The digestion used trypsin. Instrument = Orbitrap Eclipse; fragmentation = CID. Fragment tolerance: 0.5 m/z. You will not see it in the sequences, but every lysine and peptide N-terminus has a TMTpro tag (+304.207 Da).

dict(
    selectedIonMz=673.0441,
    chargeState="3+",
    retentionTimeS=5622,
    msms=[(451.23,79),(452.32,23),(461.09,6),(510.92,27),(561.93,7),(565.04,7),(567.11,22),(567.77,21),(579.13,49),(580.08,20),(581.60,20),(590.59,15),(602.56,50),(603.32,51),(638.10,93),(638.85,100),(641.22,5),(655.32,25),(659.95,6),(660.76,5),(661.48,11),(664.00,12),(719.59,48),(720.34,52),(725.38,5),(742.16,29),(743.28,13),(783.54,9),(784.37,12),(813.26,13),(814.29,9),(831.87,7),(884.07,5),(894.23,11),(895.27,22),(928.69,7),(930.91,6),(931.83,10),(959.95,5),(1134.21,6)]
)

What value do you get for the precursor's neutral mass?
Computed: 2016.110 Da. Method: (m/z − 1.00728) × 3.

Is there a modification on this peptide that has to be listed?
None to report.

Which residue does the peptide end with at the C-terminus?
Lysine [K].

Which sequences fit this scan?
SSQENAVIAAYQK
Match confidence: 99%

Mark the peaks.
638.10 -> b10++, 451.23 -> y1, 720.34 -> b11++, 603.32 -> b9++, 579.13 -> y2 or a3, 742.16 -> y3, 510.92 -> b7++, 452.32 -> y1 isotope, 567.11 -> b8++, 813.26 -> y4 or y12++, 743.28 -> y3 isotope, 784.37 -> b12++, 641.22 -> y9++, 725.38 -> y3-NH3

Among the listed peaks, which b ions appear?
b7, b8, b9, b10, b11 and b12.